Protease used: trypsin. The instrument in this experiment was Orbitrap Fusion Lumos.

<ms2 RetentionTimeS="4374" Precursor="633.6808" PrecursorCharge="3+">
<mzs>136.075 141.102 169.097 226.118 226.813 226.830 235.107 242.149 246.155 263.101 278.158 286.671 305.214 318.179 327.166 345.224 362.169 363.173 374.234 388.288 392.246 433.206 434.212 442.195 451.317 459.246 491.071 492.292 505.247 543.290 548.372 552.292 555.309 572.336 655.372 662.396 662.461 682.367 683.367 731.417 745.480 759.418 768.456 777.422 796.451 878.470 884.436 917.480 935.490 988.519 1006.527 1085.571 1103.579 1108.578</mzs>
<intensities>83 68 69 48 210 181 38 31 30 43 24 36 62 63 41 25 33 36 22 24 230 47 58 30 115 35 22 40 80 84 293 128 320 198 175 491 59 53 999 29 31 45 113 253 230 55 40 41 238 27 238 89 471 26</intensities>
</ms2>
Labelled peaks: {"246.155": "y2 +AR", "345.224": "y3 +V", "492.292": "y4 +F", "662.396": "y6 +GL", "777.422": "y7 +N[+0.9840]", "878.470": "y8 +T", "935.490": "y9 +G", "1006.527": "y10 +A", "1103.579": "y11 +P", "552.292": "y11++", "392.246": "b1 +[+304.2071]-S", "555.309": "b2 +Y", "683.367": "b3 +Q", "796.451": "b4 +I", "917.480": "y9-H2O", "459.246": "y9-H2O++", "988.519": "y10-H2O", "1085.571": "y11-H2O", "543.290": "y11-H2O++", "655.372": "a3", "768.456": "a4", "141.102": "internal PA-CO", "169.097": "internal PA", "226.118": "internal PAG", "242.149": "internal QI", "318.179": "internal GLF", "327.166": "internal PAGT", "433.206": "internal N[+0.9840]GLF", "442.195": "internal PAGTN[+0.9840]", "136.075": "Y immonium", "305.214": "intact tag"}
Putative peptide: [+304.2071]-SYQIPAGTN[+0.9840]GLFVAR (99%)
Mods: a TMTpro tag on the N-terminus and deamidation on N9 | Elemental formula: C80[13C]7H136N20[15N]2O25 | Precursor error: -0.9 ppm | Share of listed intensity explained: 74% | Bond coverage: 12 of 14 | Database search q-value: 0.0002 | Measured neutral mass: 1898.021 Da | Residues the ladder does not order: G10-L11, A14-R15